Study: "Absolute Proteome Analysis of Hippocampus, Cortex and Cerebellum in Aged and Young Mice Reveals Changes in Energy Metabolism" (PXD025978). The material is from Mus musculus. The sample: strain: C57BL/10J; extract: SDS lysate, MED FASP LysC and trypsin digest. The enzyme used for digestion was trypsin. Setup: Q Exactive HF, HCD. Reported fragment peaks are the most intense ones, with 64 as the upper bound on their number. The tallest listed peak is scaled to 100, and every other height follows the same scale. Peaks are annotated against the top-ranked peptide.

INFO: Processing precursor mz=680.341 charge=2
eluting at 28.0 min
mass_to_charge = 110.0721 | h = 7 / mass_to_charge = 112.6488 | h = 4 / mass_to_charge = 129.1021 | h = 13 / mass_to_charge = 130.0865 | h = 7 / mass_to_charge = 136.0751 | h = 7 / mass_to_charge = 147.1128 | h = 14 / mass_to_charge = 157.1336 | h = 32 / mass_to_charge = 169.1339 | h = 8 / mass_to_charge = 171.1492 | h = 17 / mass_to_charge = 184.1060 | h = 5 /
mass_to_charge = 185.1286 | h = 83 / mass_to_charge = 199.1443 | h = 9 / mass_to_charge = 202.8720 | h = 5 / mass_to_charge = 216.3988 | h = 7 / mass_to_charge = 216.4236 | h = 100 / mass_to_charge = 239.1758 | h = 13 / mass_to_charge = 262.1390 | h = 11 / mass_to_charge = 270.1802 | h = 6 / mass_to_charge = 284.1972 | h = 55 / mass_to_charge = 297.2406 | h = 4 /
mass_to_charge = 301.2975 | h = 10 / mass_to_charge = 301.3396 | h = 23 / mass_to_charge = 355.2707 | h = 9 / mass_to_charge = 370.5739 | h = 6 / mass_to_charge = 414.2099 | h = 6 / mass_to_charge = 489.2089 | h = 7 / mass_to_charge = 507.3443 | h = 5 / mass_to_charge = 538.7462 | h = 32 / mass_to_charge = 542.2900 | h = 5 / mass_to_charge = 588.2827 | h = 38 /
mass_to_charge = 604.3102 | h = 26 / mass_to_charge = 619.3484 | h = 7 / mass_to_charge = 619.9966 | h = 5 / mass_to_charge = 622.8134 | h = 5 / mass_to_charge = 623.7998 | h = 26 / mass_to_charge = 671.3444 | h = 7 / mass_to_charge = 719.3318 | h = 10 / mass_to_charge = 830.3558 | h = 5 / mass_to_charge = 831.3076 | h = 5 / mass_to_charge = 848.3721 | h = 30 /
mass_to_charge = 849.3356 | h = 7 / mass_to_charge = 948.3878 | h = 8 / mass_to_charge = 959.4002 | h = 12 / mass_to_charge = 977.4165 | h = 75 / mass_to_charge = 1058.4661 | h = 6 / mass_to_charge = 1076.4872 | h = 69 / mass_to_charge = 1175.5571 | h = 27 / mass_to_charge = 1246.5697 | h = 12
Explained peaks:
y1 147.1128
y2 262.1390
y5 604.3102
y6 719.3318
y7 848.3721
y8 977.4165
y8^2 489.2089
y9 1076.4872
y9^2 538.7462
y10 1175.5571
y10^2 588.2827
y11^2 623.7998
b2 185.1286
b3 284.1972
y1-H2O 129.1021
y1-NH3 130.0865
y7-H2O 830.3558
y8-H2O 959.4002
y9-H2O 1058.4661
a2 157.1336
VV-CO internal 171.1492
VV internal 199.1443
AVV internal 270.1802
Suggested sequence: IAVVEEDGREDK, 0.99
Chemical formula: C56H94N16O23
Calculated monoisotopic mass: 1358.6678 Da
Order taken from the database: G8-E10